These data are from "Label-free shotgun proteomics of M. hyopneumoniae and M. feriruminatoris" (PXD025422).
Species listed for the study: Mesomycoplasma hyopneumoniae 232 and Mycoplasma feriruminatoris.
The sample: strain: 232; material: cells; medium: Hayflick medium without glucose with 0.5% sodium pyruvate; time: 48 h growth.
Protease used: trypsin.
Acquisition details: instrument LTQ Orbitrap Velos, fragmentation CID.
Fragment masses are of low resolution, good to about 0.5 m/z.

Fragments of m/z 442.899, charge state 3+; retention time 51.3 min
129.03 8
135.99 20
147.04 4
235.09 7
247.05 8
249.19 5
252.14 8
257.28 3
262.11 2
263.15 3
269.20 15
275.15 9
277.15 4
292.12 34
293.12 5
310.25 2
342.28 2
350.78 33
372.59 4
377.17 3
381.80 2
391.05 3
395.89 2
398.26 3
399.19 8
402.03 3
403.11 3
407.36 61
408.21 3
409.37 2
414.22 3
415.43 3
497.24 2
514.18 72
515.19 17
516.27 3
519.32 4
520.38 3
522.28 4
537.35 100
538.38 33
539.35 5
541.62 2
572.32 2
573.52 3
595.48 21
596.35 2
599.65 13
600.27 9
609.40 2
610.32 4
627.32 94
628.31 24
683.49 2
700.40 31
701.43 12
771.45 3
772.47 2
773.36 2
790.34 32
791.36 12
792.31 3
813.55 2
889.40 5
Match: HNFDLYVYKK
Conf.: near certain, 99%
Next best: -
Mods: none
Chemical formula: C64H91N15O16
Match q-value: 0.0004
Protein's organism: Mesomycoplasma hyopneumoniae
Neutral mass: 1325.675 Da
Residues the ladder does not order: none
Fragment ions: immonium Y at 135.99 | y1+ at 147.04 | b2-NH3+ at 235.09 | b2+ at 252.14 | y4++ at 269.20 | y2+ at 275.15 | y5++ at 350.78 | b3+ at 399.19 | y6++ at 407.36 | b4+ at 514.18 | b4+ isotope at 515.19 | y4-H2O+ at 519.32 | y4+ at 537.35 | y9++ at 595.48 | b5+ at 627.32 | b5+ isotope at 628.31 | y5+ at 700.40 | y5+ isotope at 701.43 | b6-NH3+ at 773.36 | b6+ at 790.34 | b6+ isotope at 791.36 | y6+ at 813.55 | b7+ at 889.40